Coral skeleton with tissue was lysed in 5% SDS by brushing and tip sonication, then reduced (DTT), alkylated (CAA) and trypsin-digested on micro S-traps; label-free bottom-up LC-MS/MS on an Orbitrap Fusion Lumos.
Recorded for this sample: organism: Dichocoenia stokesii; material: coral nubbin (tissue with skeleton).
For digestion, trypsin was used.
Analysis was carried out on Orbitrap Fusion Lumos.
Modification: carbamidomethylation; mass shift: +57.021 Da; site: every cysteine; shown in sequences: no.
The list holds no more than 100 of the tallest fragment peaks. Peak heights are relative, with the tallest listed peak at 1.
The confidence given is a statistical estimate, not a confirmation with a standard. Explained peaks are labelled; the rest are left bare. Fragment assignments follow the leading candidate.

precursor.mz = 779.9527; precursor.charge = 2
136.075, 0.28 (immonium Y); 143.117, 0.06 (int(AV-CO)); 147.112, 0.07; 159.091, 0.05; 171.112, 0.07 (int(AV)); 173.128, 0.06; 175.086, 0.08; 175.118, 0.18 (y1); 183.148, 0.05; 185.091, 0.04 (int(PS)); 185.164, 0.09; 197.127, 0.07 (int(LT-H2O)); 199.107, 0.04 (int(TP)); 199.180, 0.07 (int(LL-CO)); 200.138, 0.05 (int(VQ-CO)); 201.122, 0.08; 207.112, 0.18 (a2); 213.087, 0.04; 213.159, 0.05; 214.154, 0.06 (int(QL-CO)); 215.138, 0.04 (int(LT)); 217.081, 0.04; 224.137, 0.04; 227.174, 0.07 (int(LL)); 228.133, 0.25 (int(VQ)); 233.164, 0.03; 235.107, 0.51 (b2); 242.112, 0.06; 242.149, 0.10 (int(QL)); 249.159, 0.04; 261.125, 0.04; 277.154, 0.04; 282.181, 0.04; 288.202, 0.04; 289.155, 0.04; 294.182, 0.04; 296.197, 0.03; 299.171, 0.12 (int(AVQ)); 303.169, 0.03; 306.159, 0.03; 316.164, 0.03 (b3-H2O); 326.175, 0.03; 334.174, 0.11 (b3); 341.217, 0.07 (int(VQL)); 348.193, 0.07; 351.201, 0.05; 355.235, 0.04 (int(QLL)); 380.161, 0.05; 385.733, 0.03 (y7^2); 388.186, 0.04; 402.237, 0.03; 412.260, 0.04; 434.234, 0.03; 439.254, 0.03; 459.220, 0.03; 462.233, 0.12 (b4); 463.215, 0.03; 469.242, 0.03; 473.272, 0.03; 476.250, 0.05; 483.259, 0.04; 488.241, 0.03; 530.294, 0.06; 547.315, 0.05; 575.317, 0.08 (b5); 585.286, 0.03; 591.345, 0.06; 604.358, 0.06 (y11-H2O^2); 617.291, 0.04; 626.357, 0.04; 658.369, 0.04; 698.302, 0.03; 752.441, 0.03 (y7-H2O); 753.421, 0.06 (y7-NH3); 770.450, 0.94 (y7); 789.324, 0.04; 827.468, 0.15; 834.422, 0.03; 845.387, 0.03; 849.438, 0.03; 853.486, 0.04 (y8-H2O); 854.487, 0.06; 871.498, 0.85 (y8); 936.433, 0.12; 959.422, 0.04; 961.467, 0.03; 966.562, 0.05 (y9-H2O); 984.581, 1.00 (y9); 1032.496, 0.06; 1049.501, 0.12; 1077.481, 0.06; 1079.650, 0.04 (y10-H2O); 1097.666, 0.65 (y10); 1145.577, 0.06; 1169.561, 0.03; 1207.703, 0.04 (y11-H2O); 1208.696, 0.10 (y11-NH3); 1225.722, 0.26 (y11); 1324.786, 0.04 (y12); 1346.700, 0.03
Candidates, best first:
1) YAVQLLTPSNLLAR (prob. 0.99)
Calculated mass: 1557.8879 Da; Matched intensity: 70%; Bond coverage: 7 of 13; Precursor neutral mass: 1557.891 Da; Residues whose order the peaks leave open: Y1-A2, P8-A13